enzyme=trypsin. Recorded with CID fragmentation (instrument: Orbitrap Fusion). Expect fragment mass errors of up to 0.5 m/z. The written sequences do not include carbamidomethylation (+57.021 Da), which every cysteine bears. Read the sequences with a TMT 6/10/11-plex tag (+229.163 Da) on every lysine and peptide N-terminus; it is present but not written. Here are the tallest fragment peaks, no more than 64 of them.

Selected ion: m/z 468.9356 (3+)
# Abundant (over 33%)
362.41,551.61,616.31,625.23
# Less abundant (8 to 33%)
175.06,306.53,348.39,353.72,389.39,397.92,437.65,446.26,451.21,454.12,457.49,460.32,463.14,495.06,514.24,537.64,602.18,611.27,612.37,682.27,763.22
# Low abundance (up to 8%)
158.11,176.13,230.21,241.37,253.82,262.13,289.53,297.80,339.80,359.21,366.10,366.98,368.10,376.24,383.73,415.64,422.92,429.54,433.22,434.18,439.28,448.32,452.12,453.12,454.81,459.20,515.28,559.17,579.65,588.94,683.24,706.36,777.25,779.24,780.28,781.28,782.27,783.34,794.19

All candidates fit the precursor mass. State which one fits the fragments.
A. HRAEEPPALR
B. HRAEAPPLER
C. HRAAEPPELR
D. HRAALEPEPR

HRAEAPPLER, labeled B.

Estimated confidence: 99%
Annotation:
175.06  y(1)
514.24  y(4)
611.27  y(5)
306.53  y(5)++
682.27  y(6)
362.41  b(4)++
397.92  b(5)++
446.26  b(6)++
495.06  b(7)++
551.61  b(8)++
616.31  b(9)++
706.36  b(4)-NH3
463.14  precursor-H2O+++
612.37  y(5) 13C
683.24  y(6) 13C